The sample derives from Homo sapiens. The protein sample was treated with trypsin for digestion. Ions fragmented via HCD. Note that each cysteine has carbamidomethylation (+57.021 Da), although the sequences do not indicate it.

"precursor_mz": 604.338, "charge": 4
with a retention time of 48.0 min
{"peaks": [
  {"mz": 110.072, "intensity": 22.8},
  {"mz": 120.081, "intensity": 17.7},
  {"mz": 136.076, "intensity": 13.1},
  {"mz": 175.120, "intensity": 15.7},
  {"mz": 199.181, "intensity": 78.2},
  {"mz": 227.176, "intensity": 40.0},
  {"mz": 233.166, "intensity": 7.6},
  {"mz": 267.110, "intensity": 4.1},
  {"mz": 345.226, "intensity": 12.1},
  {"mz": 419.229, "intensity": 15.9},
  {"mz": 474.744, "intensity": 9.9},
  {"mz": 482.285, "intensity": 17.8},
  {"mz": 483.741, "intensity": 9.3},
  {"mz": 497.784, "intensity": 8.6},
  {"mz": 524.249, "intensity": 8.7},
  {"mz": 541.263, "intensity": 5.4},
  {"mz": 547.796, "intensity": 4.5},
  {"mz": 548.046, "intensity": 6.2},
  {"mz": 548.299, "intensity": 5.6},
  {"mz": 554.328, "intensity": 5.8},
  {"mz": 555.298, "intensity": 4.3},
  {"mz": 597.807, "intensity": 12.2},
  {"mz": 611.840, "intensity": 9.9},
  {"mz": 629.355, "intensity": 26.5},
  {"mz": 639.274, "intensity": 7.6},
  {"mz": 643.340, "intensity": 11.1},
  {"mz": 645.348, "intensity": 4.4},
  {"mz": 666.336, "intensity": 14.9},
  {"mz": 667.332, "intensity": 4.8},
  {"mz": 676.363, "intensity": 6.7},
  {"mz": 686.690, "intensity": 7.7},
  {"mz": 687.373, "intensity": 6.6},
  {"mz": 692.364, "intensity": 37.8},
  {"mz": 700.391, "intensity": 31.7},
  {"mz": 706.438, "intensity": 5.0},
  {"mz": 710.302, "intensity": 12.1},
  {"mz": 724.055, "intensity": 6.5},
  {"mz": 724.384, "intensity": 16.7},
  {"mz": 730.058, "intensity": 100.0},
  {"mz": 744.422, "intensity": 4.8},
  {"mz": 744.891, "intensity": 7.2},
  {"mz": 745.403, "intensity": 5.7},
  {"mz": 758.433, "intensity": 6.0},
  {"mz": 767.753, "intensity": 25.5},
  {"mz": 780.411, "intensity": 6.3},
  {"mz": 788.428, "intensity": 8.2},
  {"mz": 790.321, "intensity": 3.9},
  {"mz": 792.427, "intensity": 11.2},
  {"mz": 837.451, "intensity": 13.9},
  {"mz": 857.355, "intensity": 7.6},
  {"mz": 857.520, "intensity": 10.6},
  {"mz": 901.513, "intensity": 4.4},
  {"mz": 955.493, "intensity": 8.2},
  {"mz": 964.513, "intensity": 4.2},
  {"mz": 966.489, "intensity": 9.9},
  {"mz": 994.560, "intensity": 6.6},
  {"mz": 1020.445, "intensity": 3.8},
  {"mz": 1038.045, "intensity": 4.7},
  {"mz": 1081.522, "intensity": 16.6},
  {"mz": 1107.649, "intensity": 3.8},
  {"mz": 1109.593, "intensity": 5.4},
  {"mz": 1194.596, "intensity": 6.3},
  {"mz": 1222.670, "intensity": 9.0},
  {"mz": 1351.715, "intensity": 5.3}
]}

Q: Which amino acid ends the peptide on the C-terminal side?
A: R (arginine).

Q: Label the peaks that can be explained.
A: 175.120: y(1) +R; 345.226: y(3) +GL; 482.285: y(4) +H; 629.355: y(5) +F; 700.391: y(6) +A; 837.451: y(7) +H; 419.229: y(7) 2+; 966.489: y(8) +E; 1081.522: y(9) +D; 541.263: y(9) 2+; 1194.596: y(10) +L; 597.807: y(10) 2+; 666.336: y(11) 2+ +H; 964.513: y(16) 2+; 643.340: y(16) 3+; 1038.045: y(17) 2+ +F; 692.364: y(17) 3+; 730.058: y(18) 3+ +L; 547.796: y(18) 4+; 767.753: y(19) 3+ +L; 227.176: b(2) +LL; 474.744: y(8)-H2O 2+; 955.493: y(16)-H2O 2+; 199.181: a(2); 267.110: int. EH; 110.072: imm. H; 120.081: imm. F; 548.046: y(18) 4+ isotope; 548.299: y(18) 4+ 2nd isotope

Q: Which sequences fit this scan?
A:
1. LLLFNNRLVHLDEHAFHGLR (near certain, 99%)